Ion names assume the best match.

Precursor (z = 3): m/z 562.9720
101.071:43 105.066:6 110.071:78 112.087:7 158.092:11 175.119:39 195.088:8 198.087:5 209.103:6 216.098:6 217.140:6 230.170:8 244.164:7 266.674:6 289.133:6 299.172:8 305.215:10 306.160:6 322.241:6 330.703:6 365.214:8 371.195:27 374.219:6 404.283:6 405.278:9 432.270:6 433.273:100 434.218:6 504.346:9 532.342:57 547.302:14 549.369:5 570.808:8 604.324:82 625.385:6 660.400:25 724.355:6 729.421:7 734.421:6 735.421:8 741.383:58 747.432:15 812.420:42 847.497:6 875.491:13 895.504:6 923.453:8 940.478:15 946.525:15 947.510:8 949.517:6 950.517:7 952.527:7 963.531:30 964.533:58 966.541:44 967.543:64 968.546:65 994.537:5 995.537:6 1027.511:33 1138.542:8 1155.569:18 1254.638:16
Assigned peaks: immonium Q (101.071) | immonium H (110.071) | immonium R-NH3 (112.087) | y1-NH3 (158.092) | y1 (175.119) | int HG (195.088) | int QS-H2O (198.087) | int AH (209.103) | int QS (216.098) | y2-NH3 (289.133) | int GLQ (299.172) | intact tag (305.215) | y2 (306.160) | y6++ (371.195) | a1 (405.278) | b1 (433.273) | y3 (434.218) | a2 (504.346) | b2 (532.342) | y4 (547.302) | b8++ (570.808) | y5 (604.324) | b3 (660.400) | y6-NH3 (724.355) | b4-H2O (729.421) | y6 (741.383) | b4 (747.432) | y7 (812.420) | a5 (847.497) | b5 (875.491) | y8-NH3 (923.453) | y8 (940.478) | b6 (946.525) | y9 (1027.511) | y10-NH3 (1138.542) | y10 (1155.569) | y11 (1254.638)
Interpretation: (tmtpro)-QVQSQAHGLQMR, 99%
Chemical formula: C64[13C]7H120N22[15N]2O21S
Mass error: -0.9 ppm
Intensity explained: 67%
Protein's organism: Mus musculus
Measured neutral mass: 1685.894 Da

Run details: Sampled organism(s): Mus musculus. Digestion was done with trypsin. Tandem mass spectra were obtained on Orbitrap Exploris 480 by means of HCD fragmentation.